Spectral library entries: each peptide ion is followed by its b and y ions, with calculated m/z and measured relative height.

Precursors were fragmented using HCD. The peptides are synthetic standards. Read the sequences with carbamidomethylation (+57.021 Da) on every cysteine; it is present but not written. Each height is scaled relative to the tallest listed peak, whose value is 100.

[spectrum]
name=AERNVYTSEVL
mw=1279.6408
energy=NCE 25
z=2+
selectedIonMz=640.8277
m=132.102 h=8 <y1>, m=231.170 h=29 <y2>, m=360.213 h=2 <y3>, m=367.185 h=1 <b6^2+>, m=417.709 h=6 <b7^2+>, m=447.245 h=3 <y4>
m=461.225 h=6 <b8^2+>, m=471.231 h=1 <b4>, m=525.746 h=47 <b9^2+>, m=548.293 h=2 <y5>, m=570.299 h=10 <b5>, m=575.280 h=15 <b10^2+>
m=711.356 h=2 <y6>, m=733.363 h=18 <b6>, m=834.410 h=18 <b7>, m=921.442 h=10 <b8>, m=1050.485 h=100 <b9>, m=1149.553 h=12 <b10>

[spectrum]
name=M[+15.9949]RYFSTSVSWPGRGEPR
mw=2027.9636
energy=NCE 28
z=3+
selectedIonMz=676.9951
m=175.119 h=5 <y1>, m=272.172 h=100 <y2>, m=708.355 h=5 <y13^2+>, m=863.421 h=10 <y15^2+>, m=879.407 h=71 <b15^2+>

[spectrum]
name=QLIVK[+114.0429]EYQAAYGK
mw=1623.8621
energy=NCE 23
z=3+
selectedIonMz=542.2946
m=147.113 h=8 <y1>, m=204.134 h=16 <y2>, m=242.150 h=19 <b2>, m=319.169 h=7 <y6^2+>, m=355.234 h=11 <b3>, m=367.198 h=20 <y3>
m=400.701 h=24 <y7^2+>, m=438.235 h=31 <y4>, m=465.222 h=6 <y8^2+>, m=509.272 h=89 <y5>, m=586.291 h=100 <y9^2+>, m=635.825 h=90 <y10^2+>
m=637.330 h=68 <y6>, m=692.367 h=72 <y11^2+>, m=748.909 h=6 <y12^2+>, m=800.394 h=38 <y7>, m=929.436 h=22 <y8>

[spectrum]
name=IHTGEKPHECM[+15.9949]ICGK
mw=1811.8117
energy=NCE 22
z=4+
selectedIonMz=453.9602
m=147.113 h=4 <y1>, m=182.586 h=1 <y3^2+>, m=204.134 h=10 <y2>, m=251.150 h=25 <b2>, m=300.828 h=1 <b8^3+>, m=312.646 h=2 <y5^2+>
m=333.682 h=2 <b6^2+>, m=343.842 h=5 <b9^3+>, m=352.198 h=2 <b3>, m=364.165 h=45 <y3>, m=383.161 h=1 <y9^3+>, m=392.661 h=4 <y6^2+>
m=397.185 h=18 <b10^3+>, m=409.219 h=1 <b4>, m=425.860 h=4 <y10^3+>, m=446.197 h=30 <b11^3+>, m=450.738 h=14 <b8^2+>, m=457.182 h=10 <y7^2+>
m=477.249 h=24 <y4>, m=483.892 h=2 <b12^3+>, m=487.881 h=5 <y12^3+>, m=515.259 h=4 <b9^2+>, m=521.564 h=51 <y13^3+>, m=525.712 h=2 <y8^2+>
m=537.236 h=2 <b13^3+>, m=538.262 h=9 <b5>, m=567.250 h=100 <y14^3+>, m=574.238 h=31 <y9^2+>, m=595.275 h=9 <b10^2+>, m=624.284 h=5 <y5>
m=638.286 h=1 <y10^2+>, m=668.792 h=19 <b11^2+>, m=725.334 h=5 <b12^2+>, m=731.318 h=1 <y12^2+>, m=781.842 h=2 <y13^2+>, m=784.315 h=2 <y6>

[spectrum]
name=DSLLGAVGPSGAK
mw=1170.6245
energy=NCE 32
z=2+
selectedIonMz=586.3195
m=147.113 h=3 <y1>, m=203.066 h=9 <b2>, m=275.171 h=4 <y3>, m=316.150 h=26 <b3>, m=429.234 h=3 <b4>, m=459.256 h=13 <y5>
m=486.256 h=2 <b5>, m=516.278 h=45 <y6>, m=557.293 h=4 <b6>, m=615.346 h=26 <y7>, m=686.383 h=15 <y8>, m=743.405 h=100 <y9>
m=856.489 h=32 <y10>, m=969.573 h=2 <y11>

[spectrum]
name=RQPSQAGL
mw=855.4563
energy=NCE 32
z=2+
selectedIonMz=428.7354
m=132.102 h=68 <y1>, m=189.123 h=73 <y2>, m=235.130 h=8 <b4^2+>, m=260.160 h=7 <y3>, m=285.167 h=38 <b2>, m=299.159 h=4 <b5^2+>
m=334.677 h=5 <b6^2+>, m=469.252 h=25 <b4>, m=597.310 h=100 <b5>, m=668.347 h=45 <b6>, m=725.369 h=63 <b7>

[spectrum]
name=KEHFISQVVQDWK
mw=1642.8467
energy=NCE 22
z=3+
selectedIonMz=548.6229
m=147.113 h=13 <y1>, m=328.182 h=22 <b5^2+>, m=333.192 h=57 <y2>, m=338.177 h=17 <y5^2+>, m=371.698 h=13 <b6^2+>, m=395.204 h=9 <b3>
m=435.727 h=57 <b7^2+>, m=448.219 h=9 <y3>, m=485.261 h=87 <b8^2+>, m=495.256 h=13 <y8^2+>, m=534.795 h=35 <b9^2+>, m=576.278 h=35 <y4>
m=598.825 h=17 <b10^2+>, m=625.332 h=4 <y10^2+>, m=655.356 h=26 <b5>, m=656.338 h=100 <b11^2+>, m=675.346 h=83 <y5>, m=742.388 h=9 <b6>
m=774.414 h=48 <y6>, m=870.447 h=17 <b7>, m=902.473 h=9 <y7>, m=969.515 h=13 <b8>, m=989.505 h=17 <y8>

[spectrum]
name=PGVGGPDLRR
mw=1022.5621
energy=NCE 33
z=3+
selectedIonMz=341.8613
m=155.081 h=47 <b2>, m=175.119 h=98 <y1>, m=222.656 h=100 <y3^2+>, m=254.150 h=5 <b3>, m=328.696 h=16 <y5^2+>, m=357.206 h=20 <y6^2+>
m=368.193 h=6 <b5>, m=385.717 h=44 <y7^2+>, m=435.251 h=23 <y8^2+>, m=444.304 h=16 <y3>, m=463.762 h=88 <y9^2+>, m=713.405 h=6 <y6>
m=770.427 h=23 <y7>